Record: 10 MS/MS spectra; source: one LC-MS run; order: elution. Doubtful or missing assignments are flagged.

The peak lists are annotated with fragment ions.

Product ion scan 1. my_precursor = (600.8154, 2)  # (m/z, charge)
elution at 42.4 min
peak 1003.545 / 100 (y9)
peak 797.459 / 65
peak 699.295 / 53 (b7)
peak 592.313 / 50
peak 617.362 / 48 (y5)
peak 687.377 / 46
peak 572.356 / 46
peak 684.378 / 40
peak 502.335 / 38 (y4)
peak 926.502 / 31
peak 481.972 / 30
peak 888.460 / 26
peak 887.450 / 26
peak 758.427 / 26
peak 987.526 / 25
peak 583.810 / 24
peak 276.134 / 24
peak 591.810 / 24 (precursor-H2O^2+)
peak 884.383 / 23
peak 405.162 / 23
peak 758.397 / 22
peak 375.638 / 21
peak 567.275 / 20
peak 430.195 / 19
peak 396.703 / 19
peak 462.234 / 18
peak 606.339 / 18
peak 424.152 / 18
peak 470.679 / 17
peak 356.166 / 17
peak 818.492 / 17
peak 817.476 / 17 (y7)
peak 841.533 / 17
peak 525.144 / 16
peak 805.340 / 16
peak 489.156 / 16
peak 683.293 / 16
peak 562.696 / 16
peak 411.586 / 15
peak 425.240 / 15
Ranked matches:
  QS(-18.01)GESIDIITR (toss-up, 40%)
Precursor neutral mass: 1199.616 Da

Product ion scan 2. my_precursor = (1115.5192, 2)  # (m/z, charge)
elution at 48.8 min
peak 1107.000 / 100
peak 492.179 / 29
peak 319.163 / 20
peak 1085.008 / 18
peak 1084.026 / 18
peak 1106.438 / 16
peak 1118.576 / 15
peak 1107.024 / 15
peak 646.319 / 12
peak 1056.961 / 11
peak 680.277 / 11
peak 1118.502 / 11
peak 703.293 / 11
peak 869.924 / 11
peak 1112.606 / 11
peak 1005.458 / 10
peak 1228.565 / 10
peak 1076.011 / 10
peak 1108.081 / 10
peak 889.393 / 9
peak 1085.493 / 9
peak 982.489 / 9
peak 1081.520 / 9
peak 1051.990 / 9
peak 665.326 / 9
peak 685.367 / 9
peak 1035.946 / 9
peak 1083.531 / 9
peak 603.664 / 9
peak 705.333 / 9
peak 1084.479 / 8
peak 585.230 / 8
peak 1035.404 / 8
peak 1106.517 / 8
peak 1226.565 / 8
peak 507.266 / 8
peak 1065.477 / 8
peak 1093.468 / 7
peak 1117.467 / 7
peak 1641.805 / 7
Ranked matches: no reliable match
Precursor neutral mass: 2229.024 Da

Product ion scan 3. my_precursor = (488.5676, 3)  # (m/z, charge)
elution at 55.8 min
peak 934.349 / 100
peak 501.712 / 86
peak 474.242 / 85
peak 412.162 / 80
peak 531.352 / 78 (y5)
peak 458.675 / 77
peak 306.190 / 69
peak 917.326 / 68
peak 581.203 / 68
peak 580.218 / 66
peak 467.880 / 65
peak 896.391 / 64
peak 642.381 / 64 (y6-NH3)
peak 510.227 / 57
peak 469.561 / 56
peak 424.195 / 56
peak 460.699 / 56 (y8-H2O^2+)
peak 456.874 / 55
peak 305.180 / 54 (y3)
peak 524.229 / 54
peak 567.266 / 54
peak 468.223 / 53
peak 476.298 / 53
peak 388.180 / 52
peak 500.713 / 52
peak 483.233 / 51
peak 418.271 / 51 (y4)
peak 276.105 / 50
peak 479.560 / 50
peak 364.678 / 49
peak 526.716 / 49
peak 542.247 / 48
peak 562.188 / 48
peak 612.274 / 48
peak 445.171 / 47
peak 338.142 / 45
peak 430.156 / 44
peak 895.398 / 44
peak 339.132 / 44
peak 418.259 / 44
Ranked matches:
  QLFHPEQLITGK with an iron(III) ion in place of three protons (+52.911 Da); the site is not settled (long shot, 20%)
  QIFHPEQLITGK, carrying an iron(III) ion in place of three protons (+52.911 Da) at an undetermined site (long shot, 20%)
Precursor neutral mass: 1462.681 Da

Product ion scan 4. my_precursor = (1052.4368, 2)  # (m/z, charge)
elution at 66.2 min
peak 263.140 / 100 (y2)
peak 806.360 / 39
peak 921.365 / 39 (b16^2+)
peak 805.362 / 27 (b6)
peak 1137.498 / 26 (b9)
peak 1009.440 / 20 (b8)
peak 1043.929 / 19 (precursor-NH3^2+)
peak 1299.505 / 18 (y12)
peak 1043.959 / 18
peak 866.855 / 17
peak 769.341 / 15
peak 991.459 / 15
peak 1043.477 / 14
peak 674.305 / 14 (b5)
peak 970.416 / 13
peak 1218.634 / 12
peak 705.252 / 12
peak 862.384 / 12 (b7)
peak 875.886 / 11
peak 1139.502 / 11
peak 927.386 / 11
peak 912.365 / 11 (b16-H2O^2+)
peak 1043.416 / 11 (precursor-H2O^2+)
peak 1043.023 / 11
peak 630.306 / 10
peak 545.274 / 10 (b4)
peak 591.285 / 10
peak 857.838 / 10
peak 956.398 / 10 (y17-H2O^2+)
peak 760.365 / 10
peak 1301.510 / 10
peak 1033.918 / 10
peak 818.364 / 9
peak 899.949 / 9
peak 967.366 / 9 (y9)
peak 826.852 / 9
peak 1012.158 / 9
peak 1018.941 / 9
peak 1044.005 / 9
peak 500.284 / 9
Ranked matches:
  C(+71.04)KLEEMGFQDSDGDSQPF (very likely, 90%)
Matched intensity: 50%; Precursor neutral mass: 2102.859 Da

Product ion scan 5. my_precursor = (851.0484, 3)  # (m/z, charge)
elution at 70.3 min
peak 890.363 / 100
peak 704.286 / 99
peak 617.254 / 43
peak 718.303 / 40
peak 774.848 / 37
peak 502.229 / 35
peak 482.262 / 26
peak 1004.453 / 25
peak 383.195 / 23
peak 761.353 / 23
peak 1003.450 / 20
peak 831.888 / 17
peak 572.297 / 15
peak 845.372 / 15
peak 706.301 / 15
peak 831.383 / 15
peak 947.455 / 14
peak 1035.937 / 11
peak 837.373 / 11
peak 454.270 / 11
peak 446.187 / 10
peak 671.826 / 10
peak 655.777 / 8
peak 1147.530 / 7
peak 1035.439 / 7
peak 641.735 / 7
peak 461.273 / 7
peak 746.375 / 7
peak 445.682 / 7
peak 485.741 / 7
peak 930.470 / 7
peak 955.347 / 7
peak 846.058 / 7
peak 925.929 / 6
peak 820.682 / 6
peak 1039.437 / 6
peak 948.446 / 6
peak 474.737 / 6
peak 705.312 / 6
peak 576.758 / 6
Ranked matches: unassigned
Precursor neutral mass: 2550.123 Da

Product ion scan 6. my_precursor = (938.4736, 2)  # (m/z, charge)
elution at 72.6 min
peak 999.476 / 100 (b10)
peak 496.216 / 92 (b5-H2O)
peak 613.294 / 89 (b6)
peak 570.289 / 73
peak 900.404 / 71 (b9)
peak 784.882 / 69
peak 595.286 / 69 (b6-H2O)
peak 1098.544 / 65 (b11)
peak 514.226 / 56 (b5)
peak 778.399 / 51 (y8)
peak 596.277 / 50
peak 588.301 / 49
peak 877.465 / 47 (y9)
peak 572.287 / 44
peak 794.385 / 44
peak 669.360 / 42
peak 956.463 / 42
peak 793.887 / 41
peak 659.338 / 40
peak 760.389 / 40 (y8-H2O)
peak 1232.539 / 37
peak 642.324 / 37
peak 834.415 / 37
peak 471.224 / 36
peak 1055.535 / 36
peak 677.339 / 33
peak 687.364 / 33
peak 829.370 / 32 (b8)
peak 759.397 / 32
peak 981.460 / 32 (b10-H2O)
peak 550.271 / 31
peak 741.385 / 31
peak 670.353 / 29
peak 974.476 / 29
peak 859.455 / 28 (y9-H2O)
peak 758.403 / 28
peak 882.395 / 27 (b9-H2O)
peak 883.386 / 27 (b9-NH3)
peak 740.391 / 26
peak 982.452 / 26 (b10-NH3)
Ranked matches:
  EQANAVSEAVVSSVNTVAT (very likely, 90%)
Matched intensity: 47%; Precursor neutral mass: 1874.933 Da

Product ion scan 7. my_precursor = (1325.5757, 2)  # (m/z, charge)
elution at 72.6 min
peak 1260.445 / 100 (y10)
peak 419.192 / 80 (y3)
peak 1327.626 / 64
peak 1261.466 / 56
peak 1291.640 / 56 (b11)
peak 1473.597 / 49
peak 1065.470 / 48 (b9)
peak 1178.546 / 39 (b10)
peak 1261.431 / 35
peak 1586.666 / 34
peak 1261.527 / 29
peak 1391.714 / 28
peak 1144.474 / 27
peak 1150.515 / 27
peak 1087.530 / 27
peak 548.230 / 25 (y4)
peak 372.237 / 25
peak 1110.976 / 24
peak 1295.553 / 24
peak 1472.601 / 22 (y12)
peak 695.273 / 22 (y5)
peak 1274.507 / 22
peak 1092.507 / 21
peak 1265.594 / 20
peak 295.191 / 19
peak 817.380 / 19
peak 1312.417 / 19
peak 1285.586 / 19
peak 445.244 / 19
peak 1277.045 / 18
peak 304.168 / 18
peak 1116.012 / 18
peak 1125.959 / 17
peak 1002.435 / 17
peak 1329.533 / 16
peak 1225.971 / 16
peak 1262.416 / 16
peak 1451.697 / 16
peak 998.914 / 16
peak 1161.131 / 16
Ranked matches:
  TYSWDNAQVILVGNKC(+47.98)DM(+15.99)EDER (long shot, 20%)
  TYSWDNAQVLLVGNKC(+47.98)DM(+15.99)EDER (long shot, 20%)
Precursor neutral mass: 2649.137 Da

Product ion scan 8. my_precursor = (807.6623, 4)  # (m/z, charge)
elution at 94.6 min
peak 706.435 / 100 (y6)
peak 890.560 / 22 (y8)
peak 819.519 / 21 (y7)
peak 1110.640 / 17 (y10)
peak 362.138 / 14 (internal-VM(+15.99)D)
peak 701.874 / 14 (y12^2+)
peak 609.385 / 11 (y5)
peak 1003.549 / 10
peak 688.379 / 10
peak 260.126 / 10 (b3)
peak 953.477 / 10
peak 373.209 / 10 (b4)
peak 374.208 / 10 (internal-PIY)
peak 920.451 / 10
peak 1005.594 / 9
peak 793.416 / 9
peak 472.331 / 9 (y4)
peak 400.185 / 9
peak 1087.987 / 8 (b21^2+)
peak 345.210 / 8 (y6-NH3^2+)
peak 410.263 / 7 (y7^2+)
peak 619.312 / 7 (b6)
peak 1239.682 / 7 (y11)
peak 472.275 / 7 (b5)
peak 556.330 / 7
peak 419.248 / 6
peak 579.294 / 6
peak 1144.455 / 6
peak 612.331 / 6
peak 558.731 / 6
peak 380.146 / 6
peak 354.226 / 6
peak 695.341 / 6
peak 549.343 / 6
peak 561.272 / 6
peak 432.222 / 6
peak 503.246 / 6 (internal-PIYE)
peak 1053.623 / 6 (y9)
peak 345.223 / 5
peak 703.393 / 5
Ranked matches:
  TTGIVM(+15.99)DS(+27.99)GDGVTHTVPIYEGYALPHAILR (long shot, 20%)
  TTGIVM(+15.99)DSGDGVTHT(+27.99)VPIYEGYALPHAILR (long shot, 10%)
  TTGIVM(+15.99)DSGDGVT(+27.99)HTVPIYEGYALPHAILR (long shot, 10%)
Precursor neutral mass: 3226.620 Da

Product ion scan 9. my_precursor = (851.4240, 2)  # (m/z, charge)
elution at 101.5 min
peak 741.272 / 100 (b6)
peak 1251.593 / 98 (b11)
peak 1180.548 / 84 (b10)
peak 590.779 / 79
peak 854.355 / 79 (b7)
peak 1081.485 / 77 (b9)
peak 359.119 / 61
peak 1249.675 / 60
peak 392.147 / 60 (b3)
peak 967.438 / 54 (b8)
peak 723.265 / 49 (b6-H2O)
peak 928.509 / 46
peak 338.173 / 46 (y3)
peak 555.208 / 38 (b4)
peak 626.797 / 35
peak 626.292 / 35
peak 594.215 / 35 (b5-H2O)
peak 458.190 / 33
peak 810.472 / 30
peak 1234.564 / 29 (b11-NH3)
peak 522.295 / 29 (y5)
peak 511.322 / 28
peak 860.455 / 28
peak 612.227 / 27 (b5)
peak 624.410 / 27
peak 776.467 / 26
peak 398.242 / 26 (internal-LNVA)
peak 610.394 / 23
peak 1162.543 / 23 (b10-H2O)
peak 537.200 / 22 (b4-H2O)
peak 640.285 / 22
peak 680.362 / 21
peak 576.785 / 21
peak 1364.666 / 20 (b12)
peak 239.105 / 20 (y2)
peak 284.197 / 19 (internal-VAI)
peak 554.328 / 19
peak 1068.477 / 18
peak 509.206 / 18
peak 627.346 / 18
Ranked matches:
  EDFYGEILNVAIVGY (near certain, 99%)
Matched intensity: 59%; Precursor neutral mass: 1700.833 Da

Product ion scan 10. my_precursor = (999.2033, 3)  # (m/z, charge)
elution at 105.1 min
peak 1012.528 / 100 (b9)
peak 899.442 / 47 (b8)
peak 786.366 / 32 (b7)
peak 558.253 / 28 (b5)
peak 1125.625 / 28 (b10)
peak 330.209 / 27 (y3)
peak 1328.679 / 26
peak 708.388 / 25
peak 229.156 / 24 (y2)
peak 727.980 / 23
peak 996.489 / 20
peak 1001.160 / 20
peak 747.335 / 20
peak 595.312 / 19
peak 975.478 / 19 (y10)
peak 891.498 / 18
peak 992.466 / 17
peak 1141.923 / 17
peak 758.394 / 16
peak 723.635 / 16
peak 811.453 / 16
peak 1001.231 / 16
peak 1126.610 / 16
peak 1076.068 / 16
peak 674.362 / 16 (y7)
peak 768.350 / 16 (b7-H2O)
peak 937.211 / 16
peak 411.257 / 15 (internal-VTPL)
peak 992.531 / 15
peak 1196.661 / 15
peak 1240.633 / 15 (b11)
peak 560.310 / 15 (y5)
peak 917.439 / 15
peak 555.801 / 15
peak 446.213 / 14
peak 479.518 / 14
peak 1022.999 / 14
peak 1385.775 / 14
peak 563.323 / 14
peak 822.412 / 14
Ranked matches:
  SENVQDLLLLDVTPLSLGIETAGGVMTPL (very likely, 90%)
Matched intensity: 45%; Precursor neutral mass: 2994.588 Da

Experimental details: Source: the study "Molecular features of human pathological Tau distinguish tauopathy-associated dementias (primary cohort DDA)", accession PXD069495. Sample origin: Homo sapiens. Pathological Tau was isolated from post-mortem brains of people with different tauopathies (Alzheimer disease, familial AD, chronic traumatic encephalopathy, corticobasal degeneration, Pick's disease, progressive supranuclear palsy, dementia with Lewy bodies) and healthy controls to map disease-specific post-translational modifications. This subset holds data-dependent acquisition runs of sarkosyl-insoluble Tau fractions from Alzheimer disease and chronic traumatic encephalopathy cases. Sample details: material: cerebral cortex; clinical group: chronic traumatic encephalopathy; extract: sarkosyl-insoluble fraction. The enzyme used for digestion was trypsin. The instrument in this experiment was timsTOF Pro.